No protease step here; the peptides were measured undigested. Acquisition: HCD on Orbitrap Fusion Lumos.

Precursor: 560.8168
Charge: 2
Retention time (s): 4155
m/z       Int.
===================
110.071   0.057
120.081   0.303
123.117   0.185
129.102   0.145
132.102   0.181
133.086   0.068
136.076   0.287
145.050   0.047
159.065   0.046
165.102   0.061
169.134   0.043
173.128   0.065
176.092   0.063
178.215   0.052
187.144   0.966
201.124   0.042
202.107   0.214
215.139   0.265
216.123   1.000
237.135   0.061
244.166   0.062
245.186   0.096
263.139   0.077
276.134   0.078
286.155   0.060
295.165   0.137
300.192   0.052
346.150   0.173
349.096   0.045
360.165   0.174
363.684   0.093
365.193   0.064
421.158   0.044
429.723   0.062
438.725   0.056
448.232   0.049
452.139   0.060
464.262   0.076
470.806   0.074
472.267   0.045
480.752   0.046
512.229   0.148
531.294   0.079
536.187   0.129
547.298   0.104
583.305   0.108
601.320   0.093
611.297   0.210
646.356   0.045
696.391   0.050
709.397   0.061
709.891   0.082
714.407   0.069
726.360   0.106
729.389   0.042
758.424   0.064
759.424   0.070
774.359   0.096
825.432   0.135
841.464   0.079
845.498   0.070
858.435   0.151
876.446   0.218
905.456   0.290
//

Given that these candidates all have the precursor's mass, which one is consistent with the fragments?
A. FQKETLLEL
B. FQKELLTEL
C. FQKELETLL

Answer: C, FQKELETLL. Matches among the b and y ions: 3 for A, 4 for B and 7 for C.

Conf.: 95%
Fragment annotation: 132.102 y1, 245.186 y2, 845.498 y7, 276.134 b2, 646.356 b5, 876.446 b7, 438.725 b7++, 858.435 b7-H2O, 429.723 b7-H2O++, 120.081 F immonium
Looks chimeric with: TLM(+15.99)NLHVYI/2 at m/z 560.30, with 215.139 b2, 295.165 y2, 531.294 y4, 726.360 b6, 758.424 y6, 825.432 b7, 905.456 y7